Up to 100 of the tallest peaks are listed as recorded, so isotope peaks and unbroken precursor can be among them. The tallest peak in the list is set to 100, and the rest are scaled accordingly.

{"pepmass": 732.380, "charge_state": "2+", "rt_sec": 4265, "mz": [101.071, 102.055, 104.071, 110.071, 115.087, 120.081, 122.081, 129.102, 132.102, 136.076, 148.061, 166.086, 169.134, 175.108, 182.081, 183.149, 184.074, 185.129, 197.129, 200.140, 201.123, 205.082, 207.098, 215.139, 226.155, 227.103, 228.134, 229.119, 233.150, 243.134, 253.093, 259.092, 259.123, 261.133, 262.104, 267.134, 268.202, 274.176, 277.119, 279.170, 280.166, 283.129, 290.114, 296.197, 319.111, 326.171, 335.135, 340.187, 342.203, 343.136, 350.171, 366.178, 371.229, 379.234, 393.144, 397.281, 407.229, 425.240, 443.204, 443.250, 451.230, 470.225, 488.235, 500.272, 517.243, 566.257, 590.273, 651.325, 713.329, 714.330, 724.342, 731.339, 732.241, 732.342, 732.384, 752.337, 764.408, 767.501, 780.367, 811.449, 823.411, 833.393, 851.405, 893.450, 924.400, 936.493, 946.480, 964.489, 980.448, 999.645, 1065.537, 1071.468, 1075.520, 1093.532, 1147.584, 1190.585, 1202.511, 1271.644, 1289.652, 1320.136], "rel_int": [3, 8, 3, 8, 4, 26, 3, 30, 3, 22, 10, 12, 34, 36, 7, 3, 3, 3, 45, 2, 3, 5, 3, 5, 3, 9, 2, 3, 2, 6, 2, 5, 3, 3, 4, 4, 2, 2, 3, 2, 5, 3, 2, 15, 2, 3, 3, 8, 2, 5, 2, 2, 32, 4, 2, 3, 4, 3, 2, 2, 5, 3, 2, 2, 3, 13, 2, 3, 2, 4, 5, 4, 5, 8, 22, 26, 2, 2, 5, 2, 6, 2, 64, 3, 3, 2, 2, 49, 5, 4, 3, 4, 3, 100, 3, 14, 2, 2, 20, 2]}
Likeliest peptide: AEIHDWVIEPVVG
Probability correct: 99%
PTMs: none; Molecular formula: C68H102N16O20; Theoretical neutral mass: 1462.7456 Da; Explained intensity: 66%; Backbone bonds with an ion: 8 of 12; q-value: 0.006; Organism: Homo sapiens; Measured neutral mass: 1462.745 Da; Stretches of unproven order: A1-H4, V12-G13
Annotated peaks: 102.06 (imm. E), 110.07 (imm. H), 169.13 (internal-PV-CO), 175.11 (y2), 197.13 (internal-PV), 215.14 (internal-EI-CO), 227.10 (internal-EP), 243.13 (internal-EI), 253.09 (internal-HD), 274.18 (y3), 296.20 (internal-PVV), 326.17 (internal-EPV), 340.19 (internal-IEP), 342.20 (internal-VIE), 366.18 (internal-IHD), 371.23 (y4), 425.24 (internal-EPVV), 451.23 (b4), 500.27 (y5), 566.26 (b5), 724.34 (a6), 732.38 (precursor^2), 752.34 (b6), 823.41 (a7), 833.39 (b7-H2O), 851.41 (b7), 936.49 (a8), 946.48 (b8-H2O), 964.49 (b8), 1065.54 (a9), 1075.52 (b9-H2O), 1093.53 (b9), 1190.59 (b10), 1271.64 (b11-H2O), 1289.65 (b11)

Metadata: Species in the dataset: Homo sapiens and Human immunodeficiency virus 1. The study examines how HLA-C*12:02-restricted CD8+ T cells select an HIV-1 Pol escape mutant (PolV472A) and how KIR2DL2+ NK cells recognise cells infected with it. HLA class I immunopeptidomes were profiled from CD4.221-C*12:02 cells infected with wild-type NL4-3 or the PolV472A mutant virus, each sample split into odd and even HPLC fraction pools. The sample: strain: CD4.221-C*12:02; material: B lymphoblastoid cells; treatment: HIV-1 NL4-3 PolV472A infection; genotype: virus Pol V472A mutant; time: 3 days post infection; extract: HLA class I peptides (W6/32 immunoprecipitation); fraction: even fraction pool. These are peptides measured without any protease digest. Instrument used: Q Exactive HF.